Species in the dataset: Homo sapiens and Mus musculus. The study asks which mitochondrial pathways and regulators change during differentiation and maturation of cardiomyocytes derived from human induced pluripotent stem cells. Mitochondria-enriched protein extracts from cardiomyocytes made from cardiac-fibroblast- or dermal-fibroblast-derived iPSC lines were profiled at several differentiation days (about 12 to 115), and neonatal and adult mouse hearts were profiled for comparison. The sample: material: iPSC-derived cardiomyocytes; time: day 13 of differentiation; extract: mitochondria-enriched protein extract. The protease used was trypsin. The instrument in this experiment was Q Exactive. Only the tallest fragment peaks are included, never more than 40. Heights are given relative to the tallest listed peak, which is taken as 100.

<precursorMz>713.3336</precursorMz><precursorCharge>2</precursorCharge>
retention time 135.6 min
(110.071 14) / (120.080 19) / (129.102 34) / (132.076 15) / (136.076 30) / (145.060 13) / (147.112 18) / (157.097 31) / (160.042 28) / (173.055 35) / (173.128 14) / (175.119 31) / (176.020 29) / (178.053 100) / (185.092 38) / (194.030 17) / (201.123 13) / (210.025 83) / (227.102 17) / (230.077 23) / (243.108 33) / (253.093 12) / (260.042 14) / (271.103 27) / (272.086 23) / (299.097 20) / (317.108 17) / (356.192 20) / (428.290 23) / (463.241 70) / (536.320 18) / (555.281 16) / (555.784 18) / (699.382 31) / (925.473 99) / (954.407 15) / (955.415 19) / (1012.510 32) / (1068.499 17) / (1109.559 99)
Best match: GDGSPSPEYTLFR
Probability correct: 0.99
Modified residues: none
Chemical formula: C63H92N16O22
Theoretical neutral mass: 1424.6572 Da
Precursor error: -3.2 ppm
Explained intensity: 54%
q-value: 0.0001
Organism: Homo sapiens
Fragment annotation: y1+ = 175.119 | y4+ = 536.320 | y5+ = 699.382 | y7+ = 925.473 | y7++ = 463.241 | y8+ = 1012.510 | y9+ = 1109.559 | y9++ = 555.281 | b2+ = 173.055 | b3+ = 230.077 | b4+ = 317.108 | b4-H2O+ = 299.097 | a2+ = 145.060 | int SP-CO = 157.097 | int SP = 185.092 | int PE = 227.102 | imm. F = 120.080 | imm. Y = 136.076 | y9++ isotope = 555.784